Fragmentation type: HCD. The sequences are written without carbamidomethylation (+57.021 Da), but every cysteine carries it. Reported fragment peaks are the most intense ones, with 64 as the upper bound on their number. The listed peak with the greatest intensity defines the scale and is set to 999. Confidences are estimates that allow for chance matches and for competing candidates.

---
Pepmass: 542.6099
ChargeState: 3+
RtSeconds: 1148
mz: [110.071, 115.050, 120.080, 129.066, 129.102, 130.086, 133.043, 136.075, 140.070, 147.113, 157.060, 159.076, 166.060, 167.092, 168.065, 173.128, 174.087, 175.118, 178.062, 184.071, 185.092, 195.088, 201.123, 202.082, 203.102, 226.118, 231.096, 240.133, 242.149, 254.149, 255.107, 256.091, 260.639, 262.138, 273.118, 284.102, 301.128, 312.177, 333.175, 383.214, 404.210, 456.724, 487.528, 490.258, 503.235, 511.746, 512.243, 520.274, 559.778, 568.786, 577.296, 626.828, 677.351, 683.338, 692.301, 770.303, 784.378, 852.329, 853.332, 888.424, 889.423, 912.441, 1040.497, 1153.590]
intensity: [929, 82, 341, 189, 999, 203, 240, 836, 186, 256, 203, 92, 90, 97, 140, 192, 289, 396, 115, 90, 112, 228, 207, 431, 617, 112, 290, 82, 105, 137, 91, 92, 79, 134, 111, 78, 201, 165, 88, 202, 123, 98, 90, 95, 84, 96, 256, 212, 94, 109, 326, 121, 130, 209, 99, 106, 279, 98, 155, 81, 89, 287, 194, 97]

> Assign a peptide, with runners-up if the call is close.
NSATVLQQTYHAHR (99%)

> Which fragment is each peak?
- 175.118: y1 +R
- 312.177: y2 +H
- 383.214: y3 +A
- 520.274: y4 +H
- 260.639: y4^2
- 683.338: y5 +Y
- 784.378: y6 +T
- 912.441: y7 +Q
- 456.724: y7^2
- 1040.497: y8 +Q
- 1153.590: y9 +L
- 577.296: y9^2
- 626.828: y10^2 +V
- 677.351: y11^2 +T
- 202.082: b2 +NS
- 273.118: b3 +A
- 511.746: y8-H2O^2
- 512.243: y8-NH3^2
- 568.786: y9-NH3^2
- 184.071: b2-H2O
- 255.107: b3-H2O
- 256.091: b3-NH3
- 174.087: a2
- 159.076: int. SA
- 173.128: int. TV-CO
- 201.123: int. TV
- 242.149: int. LQ
- 301.128: int. YH
- 110.071: H immonium
- 136.075: Y immonium

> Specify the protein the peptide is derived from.
Urokinase-type plasminogen activator (PLAU, P00749), residues 95 to 108.

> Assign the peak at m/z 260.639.
At m/z 260.639 the ion is y4^2, which denotes the last 4 residues (HAHR), charge 2+.